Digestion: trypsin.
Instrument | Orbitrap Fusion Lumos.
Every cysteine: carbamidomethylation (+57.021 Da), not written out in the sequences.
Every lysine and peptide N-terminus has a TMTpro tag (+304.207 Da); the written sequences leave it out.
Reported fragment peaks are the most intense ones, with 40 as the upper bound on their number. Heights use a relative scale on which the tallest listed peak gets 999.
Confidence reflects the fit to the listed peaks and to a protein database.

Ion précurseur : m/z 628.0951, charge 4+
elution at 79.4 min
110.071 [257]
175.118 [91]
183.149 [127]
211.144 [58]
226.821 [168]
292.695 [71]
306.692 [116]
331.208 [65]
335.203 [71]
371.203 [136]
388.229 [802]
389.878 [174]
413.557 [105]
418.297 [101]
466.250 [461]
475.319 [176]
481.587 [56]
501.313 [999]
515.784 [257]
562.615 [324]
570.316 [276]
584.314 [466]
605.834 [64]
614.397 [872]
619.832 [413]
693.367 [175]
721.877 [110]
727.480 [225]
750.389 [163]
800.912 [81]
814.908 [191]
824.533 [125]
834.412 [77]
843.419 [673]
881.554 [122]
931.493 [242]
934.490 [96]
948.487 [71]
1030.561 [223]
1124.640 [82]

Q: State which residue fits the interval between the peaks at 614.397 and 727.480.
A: The distance between the peaks is 113.083, which fits the residue mass of leucine or isoleucine (L/I), 113.084.

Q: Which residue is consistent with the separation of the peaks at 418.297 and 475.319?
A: The gap equals 57.022 and corresponds to glycine (G), which has a residue mass of 57.021.

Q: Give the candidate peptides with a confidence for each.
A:
1. IGHGFDVHAFGGEGPIIIGGVR [99%]

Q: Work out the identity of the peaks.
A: imm H = 110.071, y1 = 175.118, int. PI-CO = 183.149, int. PI = 211.144, b3++ = 306.692, y3 = 331.208, b4++ = 335.203, y4-NH3 = 371.203, y4 = 388.229, b8+++ = 389.878, b9+++ = 413.557, b1 = 418.297, b6++ = 466.250, b2 = 475.319, b11+++ = 481.587, y5 = 501.313, b7++ = 515.784, b14+++ = 562.615, b8++ = 584.314, y6 = 614.397, b9++ = 619.832, b10++ = 693.367, b11++ = 721.877, y7 = 727.480, b12++ = 750.389, b13++ = 814.908, y8 = 824.533, b14-H2O++ = 834.412, b14++ = 843.419, y9 = 881.554, b6 = 931.493, b16++ = 948.487, b7 = 1030.561, y12 = 1124.640

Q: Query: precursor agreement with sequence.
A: Theoretical m/z 628.0963; mass error -2.0 ppm.